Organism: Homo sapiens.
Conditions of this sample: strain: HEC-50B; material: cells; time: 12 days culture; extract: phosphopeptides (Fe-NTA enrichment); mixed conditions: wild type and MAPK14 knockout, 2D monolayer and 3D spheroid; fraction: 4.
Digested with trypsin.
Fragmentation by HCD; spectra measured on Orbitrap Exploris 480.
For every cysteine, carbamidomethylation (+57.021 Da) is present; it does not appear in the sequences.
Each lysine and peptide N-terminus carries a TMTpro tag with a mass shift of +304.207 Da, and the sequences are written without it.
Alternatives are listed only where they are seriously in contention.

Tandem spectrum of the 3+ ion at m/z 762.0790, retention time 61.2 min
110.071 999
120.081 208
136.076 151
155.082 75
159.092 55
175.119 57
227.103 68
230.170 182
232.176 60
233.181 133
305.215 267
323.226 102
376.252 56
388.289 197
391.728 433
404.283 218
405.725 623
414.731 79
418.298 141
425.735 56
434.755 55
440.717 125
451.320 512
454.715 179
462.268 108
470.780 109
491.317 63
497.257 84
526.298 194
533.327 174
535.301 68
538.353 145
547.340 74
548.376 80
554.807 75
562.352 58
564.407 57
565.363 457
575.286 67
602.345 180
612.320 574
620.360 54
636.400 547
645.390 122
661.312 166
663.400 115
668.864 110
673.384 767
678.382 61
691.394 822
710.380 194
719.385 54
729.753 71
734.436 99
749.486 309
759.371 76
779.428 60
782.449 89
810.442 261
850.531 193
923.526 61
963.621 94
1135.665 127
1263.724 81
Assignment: LDS[Phospho]AHLQGDLTLANK
Estimated probability: 0.99
Mods: phosphorylation on S3
Chemical formula: C84[13C]14H165N22[15N]4O33P
Mass error: +1.3 ppm
Share of listed intensity explained: 61%
Backbone bonds with an ion: 11 of 14
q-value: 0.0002
Species: Homo sapiens
Precursor neutral mass: 2283.215 Da
Residues whose order the peaks leave open: S3-H5, G8-D9
Annotation:
H immonium 110.071
whole tag 305.215
b5-H3PO4^2 405.725
b1 418.298
y1 451.320
b5^2 454.715
b6-H3PO4^2 462.268
b7-H3PO4^2 526.298
b2 533.327
b8-H3PO4^2 554.807
y2 565.363
b7^2 575.286
b3-H3PO4 602.345
b9-H3PO4^2 612.320
y3 636.400
b9^2 661.312
b10-H3PO4^2 668.864
b4-H3PO4 673.384
b11-H3PO4^2 719.385
y4 749.486
b11-H2O^2 759.371
b5-H3PO4 810.442
y5 850.531
b6-H3PO4 923.526
y6 963.621
y8 1135.665
y9 1263.724